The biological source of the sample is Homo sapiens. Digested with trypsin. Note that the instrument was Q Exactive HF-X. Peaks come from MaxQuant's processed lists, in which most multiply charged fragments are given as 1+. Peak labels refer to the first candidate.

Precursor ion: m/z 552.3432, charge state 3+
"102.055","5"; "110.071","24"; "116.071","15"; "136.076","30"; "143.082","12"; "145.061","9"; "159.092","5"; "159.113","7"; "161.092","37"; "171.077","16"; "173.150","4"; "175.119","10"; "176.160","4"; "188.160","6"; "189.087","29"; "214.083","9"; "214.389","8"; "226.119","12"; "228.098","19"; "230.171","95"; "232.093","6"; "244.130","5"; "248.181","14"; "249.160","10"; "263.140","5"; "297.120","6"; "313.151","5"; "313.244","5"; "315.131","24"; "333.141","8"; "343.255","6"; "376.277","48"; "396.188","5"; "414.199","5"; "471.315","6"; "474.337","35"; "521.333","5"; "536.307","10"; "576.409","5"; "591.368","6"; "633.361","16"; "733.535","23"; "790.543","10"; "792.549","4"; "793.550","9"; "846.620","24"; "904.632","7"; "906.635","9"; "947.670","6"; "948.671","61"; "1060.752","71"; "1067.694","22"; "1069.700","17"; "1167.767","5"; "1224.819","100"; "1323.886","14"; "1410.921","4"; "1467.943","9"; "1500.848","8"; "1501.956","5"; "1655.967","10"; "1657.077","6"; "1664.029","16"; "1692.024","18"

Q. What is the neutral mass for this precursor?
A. Multiplying (m/z − 1.00728) by 3 gives a neutral mass of 1654.008 Da.

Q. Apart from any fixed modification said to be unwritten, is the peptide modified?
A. Yes. Present: a TMT 6/10/11-plex tag on K10 and a TMT 6/10/11-plex tag on K11.

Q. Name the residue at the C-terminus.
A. The residue is lysine (K).

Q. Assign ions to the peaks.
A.
mz,ion
376.277,y1
733.535,y2
846.620,y3
947.670,y4
474.337,y4 2+
1060.752,y5
189.087,b2
333.141,b4
171.077,b2-H2O
228.098,b3-H2O
315.131,b4-H2O
414.199,b5-H2O
161.092,a2
214.083,int. SGS-H2O
226.119,int. GSV-H2O
232.093,int. SGS
244.130,int. GSV
136.076,imm(Y)
230.171,intact tag

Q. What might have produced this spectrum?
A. TSGSVYITLK(+229.16)K(+229.16)
Probability: 99%
Runners-up: none close

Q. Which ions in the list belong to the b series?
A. b2 and b4.

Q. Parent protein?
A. Signal recognition particle 14 kDa protein (SRP14, P37108), residues 22 to 32.

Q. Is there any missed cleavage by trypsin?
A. Uncut after K10; total 1.

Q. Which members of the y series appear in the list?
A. y1, y2, y3, y4 and y5.